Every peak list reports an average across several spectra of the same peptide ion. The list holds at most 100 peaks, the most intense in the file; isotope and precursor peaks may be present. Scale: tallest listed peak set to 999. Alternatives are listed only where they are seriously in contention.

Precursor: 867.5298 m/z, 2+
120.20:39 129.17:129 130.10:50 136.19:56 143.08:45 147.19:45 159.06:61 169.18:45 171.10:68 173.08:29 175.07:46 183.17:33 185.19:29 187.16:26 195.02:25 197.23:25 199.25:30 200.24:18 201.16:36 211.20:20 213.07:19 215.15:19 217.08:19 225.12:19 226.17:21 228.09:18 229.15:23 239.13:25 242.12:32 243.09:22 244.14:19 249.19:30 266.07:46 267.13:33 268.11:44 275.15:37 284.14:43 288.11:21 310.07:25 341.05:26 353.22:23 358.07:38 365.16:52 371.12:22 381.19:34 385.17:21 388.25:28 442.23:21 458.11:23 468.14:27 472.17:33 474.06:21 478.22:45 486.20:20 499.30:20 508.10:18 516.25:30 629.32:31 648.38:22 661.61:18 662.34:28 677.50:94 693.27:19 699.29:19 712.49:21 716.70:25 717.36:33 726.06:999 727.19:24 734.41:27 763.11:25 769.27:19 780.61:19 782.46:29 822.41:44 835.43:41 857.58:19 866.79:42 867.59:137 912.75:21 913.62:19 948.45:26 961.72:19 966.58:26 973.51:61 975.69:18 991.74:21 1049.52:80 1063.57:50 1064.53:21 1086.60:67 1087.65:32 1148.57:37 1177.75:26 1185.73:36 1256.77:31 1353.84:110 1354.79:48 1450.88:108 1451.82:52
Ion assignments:
| m/z | ion |
|---|---|
| 147.19 | y1 |
| 275.15 | y2 |
| 388.25 | y3 |
| 516.25 | y4 |
| 629.32 | y5 |
| 973.51 | y8 |
| 1086.60 | y9 |
| 1185.73 | y10 |
| 1256.77 | y11 |
| 1353.84 | y12 |
| 677.50 | y12^2 |
| 1450.88 | y13 |
| 726.06 | y13^2 |
| 782.46 | y14^2 |
| 171.10 | b2 |
| 284.14 | b3 |
| 381.19 | b4 |
| 648.38 | b7 |
| 129.17 | y1-H2O |
| 266.07 | b3-H2O |
| 143.08 | a2 |
| 353.22 | a4 |
| 1354.79 | y12 iso1 |
| 1451.82 | y13 iso1 |
Best candidate: GLLPPAVLSQELQIKK, 99%
PTMs: none
Elemental formula: C80H140N20O22
Backbone bonds with an ion: 12 of 15
Source protein: NADP-dependent malic enzyme, chloroplastic (MOD1, P16243)
Location: 124-139
Taxon: Zea mays

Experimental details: Species: Zea mays. Which fragmentation method? HCD. Fragment masses are of low resolution, good to about 0.5 m/z.